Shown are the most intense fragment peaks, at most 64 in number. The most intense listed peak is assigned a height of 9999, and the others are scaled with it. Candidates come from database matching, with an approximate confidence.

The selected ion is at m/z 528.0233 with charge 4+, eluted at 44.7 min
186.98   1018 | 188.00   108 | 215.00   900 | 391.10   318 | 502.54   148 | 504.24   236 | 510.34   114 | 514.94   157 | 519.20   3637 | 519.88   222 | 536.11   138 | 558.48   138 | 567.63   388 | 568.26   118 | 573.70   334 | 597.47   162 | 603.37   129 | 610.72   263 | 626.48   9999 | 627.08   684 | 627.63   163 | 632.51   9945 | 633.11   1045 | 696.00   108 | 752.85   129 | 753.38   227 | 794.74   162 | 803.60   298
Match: unassigned

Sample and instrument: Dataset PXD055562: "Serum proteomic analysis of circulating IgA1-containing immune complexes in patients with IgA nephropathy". The sample was taken from Homo sapiens. Protease used: trypsin. Mass spectrometer used: LTQ Orbitrap Velos. Fragment m/z values are accurate only to about 0.5.